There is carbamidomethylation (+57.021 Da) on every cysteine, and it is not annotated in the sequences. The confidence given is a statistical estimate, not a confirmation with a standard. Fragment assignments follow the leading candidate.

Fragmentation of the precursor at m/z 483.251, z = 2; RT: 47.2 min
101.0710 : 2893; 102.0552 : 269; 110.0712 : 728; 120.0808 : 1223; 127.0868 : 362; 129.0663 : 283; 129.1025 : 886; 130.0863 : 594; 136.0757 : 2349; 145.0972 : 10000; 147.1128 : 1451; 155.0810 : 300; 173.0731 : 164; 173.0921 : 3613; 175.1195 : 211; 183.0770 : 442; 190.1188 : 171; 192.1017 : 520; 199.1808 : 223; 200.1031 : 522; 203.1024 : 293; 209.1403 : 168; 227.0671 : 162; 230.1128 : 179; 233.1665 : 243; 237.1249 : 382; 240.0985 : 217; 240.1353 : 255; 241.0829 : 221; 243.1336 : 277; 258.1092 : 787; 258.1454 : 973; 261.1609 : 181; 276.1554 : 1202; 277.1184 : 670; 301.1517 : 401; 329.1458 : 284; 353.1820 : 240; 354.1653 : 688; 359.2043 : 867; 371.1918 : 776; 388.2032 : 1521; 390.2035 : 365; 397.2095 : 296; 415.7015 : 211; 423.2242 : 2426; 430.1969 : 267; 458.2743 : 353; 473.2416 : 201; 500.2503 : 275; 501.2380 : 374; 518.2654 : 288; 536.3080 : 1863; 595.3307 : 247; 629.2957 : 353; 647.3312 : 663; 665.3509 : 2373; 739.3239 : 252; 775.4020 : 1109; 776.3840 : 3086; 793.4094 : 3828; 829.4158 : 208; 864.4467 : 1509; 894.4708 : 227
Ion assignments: 147.11 -> y1+, 276.16 -> y2+, 423.22 -> y3+, 536.31 -> y4+, 665.35 -> y5+, 793.41 -> y6+, 397.21 -> y6++, 864.45 -> y7+, 173.09 -> b2+, 301.15 -> b3+, 430.20 -> b4+, 129.10 -> y1-H2O+, 130.09 -> y1-NH3+, 258.15 -> y2-H2O+, 775.40 -> y6-H2O+, 776.38 -> y6-NH3+, 388.20 -> y6-H2O++, 155.08 -> b2-H2O+, 145.10 -> a2+, 200.10 -> int(AQ), 230.11 -> int(QE-CO), 233.17 -> int(LF-CO), 240.10 -> int(QE-H2O), 243.13 -> int(EL), 258.11 -> int(QE), 261.16 -> int(LF), 277.12 -> int(FE), 329.15 -> int(AQE), 353.18 -> int(QEL-H2O), 371.19 -> int(QEL), 390.20 -> int(ELF), 101.07 -> imm. Q, 102.06 -> imm. E, 120.08 -> imm. F
Likeliest peptide: TAQELFEK
Reliability: confident
Modified residues: none
Elemental formula: C43H68N10O15
Calculated mass: 964.4866 Da
Intensity explained: 79%
Bonds covered: 7 of 7
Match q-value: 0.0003
Protein match: Aminopeptidase (RvY_13252-1, A0A1D1VRB1)
Position in protein: 775-782

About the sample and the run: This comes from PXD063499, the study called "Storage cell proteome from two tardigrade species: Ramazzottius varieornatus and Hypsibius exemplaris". Organisms in this study: Ramazzottius varieornatus and Hypsibius exemplaris. The sample: material: storage cells; treatment: starved 48 h. Proteins were subjected to digestion with trypsin. Spectra were recorded on Orbitrap Exploris 480 using HCD fragmentation.